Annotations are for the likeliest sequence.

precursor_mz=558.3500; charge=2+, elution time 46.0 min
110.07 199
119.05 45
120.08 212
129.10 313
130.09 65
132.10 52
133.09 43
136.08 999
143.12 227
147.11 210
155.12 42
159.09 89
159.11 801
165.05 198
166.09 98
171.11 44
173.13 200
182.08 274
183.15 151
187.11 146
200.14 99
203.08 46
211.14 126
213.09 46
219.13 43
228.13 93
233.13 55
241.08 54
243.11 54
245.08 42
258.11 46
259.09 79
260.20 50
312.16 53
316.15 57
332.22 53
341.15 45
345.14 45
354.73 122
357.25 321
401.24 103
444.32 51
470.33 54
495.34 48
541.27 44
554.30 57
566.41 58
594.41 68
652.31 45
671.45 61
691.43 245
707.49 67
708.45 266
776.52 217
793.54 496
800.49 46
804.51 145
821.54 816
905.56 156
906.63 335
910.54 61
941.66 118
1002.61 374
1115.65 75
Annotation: Imm-Y (136.08); y1 (182.08); a2 (183.15); b2 (211.14); b4 (495.34); a5 (566.41); b5 (594.41); b6 (707.49); internal-PKRVIN (708.45); a7 (793.54); b7-NH3 (804.51); b7 (821.54); y7 (905.56); y8 (1002.61)
Best hit: LPKRVINLY - 99%
Modified residues: none
Elemental formula: C53H90N14O12
Monoisotopic mass: 1114.6863 Da
Error: -0.7 ppm
Cleavages seen: 7 of 8
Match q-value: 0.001
Species: Homo sapiens
Precursor neutral mass: 1114.685 Da
Order taken from the database: K3-R4

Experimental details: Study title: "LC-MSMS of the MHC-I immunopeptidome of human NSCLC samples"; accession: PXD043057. The material is from Homo sapiens. Conditions of this sample: material: lung tumor tissue; clinical group: non-small cell lung carcinoma; extract: MHC class I immunoprecipitation (W6/32), eluted peptides. Data were acquired on peptides that had not been treated with a protease. MS used: orbitrap.